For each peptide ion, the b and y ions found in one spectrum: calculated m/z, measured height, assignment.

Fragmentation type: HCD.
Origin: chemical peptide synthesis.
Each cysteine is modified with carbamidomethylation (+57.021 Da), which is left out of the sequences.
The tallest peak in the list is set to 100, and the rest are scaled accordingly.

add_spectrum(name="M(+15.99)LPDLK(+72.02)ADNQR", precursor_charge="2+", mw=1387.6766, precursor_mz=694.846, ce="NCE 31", ions={175.119: (33, "y1"), 261.127: (24, "b2"), 302.146: (1, "y5^2+"), 303.178: (7, "y2"), 358.180: (2, "b3"), 402.204: (5, "y6^2+"), 417.220: (19, "y3"), 458.746: (1, "y7^2+"), 473.206: (6, "b4"), 516.259: (1, "y8^2+"), 532.247: (15, "y4"), 564.786: (57, "y9^2+"), 586.291: (6, "b5"), 603.284: (38, "y5"), 621.328: (3, "y10^2+"), 803.401: (31, "y6"), 857.444: (1, "b7"), 916.485: (17, "y7"), 972.471: (1, "b8"), 1031.512: (11, "y8"), 1128.564: (100, "y9"), 1241.648: (2, "y10")})

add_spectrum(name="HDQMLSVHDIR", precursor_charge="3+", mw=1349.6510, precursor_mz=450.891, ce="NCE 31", ions={127.050: (1, "b2^2+"), 175.119: (53, "y1"), 253.093: (28, "b2"), 256.600: (1, "b4^2+"), 270.648: (49, "y4^2+"), 288.203: (100, "y2"), 313.142: (4, "b5^2+"), 320.182: (6, "y5^2+"), 356.658: (5, "b6^2+"), 363.698: (5, "y6^2+"), 381.152: (25, "b3"), 403.230: (24, "y3"), 420.240: (5, "y7^2+"), 474.721: (2, "b8^2+"), 485.761: (1, "y8^2+"), 512.192: (29, "b4"), 532.235: (11, "b9^2+"), 540.289: (38, "y4"), 549.790: (1, "y9^2+"), 607.303: (7, "y10^2+"), 625.276: (11, "b5"), 639.357: (15, "y5"), 712.308: (7, "b6"), 726.389: (25, "y6"), 811.377: (5, "b7"), 839.473: (12, "y7"), 970.514: (4, "y8")})

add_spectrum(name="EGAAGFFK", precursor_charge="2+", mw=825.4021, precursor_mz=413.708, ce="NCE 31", ions={147.113: (100, "y1"), 187.071: (16, "b2"), 258.108: (3, "b3"), 285.158: (5, "y5^2+"), 294.181: (50, "y2"), 329.146: (1, "b4"), 441.250: (17, "y3"), 498.271: (95, "y4"), 569.308: (82, "y5"), 640.345: (7, "y6"), 697.367: (8, "y7")})

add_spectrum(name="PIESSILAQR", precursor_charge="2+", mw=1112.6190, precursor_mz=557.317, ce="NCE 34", ions={175.119: (12, "y1"), 211.144: (22, "b2"), 303.178: (2, "y2"), 340.187: (9, "b3"), 374.215: (7, "y3"), 427.219: (3, "b4"), 487.299: (9, "y4"), 514.251: (1, "b5"), 600.383: (7, "y5"), 627.335: (1, "b6"), 687.415: (13, "y6"), 774.447: (37, "y7"), 903.489: (100, "y8"), 1016.573: (25, "y9")})